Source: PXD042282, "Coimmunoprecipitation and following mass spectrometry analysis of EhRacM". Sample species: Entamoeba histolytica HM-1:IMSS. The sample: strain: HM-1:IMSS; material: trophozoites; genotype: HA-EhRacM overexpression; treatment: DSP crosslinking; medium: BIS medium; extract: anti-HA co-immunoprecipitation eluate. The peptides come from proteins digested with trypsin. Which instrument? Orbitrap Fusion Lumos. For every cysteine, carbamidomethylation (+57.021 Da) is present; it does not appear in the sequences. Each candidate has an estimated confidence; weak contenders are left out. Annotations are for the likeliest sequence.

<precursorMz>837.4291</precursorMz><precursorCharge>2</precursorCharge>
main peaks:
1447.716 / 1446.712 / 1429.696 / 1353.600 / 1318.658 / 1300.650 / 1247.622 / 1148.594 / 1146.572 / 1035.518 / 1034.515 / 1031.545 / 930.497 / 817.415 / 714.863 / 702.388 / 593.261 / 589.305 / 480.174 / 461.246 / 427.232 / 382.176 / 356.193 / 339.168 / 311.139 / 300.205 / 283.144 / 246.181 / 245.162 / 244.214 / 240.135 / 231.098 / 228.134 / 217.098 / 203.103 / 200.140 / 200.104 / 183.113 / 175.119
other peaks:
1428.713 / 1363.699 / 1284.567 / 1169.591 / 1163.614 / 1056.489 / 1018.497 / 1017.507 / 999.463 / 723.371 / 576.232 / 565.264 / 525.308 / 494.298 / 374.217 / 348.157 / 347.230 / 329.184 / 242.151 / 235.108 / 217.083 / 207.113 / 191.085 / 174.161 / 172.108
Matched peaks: 175.119 is y1+; 374.217 is y3+; 461.246 is y4+; 589.305 is y5+; 702.388 is y6+; 817.415 is y7+; 930.497 is y8+; 1031.545 is y9+; 1146.572 is y10+; 1247.622 is y11+; 1318.658 is y12+; 1446.712 is y13+; 228.134 is b2+; 356.193 is b3+; 427.232 is b4+; 1428.713 is y13-H2O+; 1429.696 is y13-NH3+; 714.863 is y13-H2O++; 339.168 is b3-NH3+; 200.140 is a2+; 172.108 is internal QA-CO; 200.104 is internal QA; 217.083 is internal TD; 242.151 is internal LQ; 329.184 is internal IQS; 1447.716 is y13+ isotope
Candidate peptides:
* NLQATDTLDIQSAQR (confident, 99%)
PTMs: none | Elemental formula: C68H116N22O27 | Theoretical neutral mass: 1672.8380 Da | Explained intensity: 59% | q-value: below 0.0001 | Species: Entamoeba histolytica | Precursor neutral mass: 1672.844 Da | Stretches of unproven order: N1-L2, A13-Q14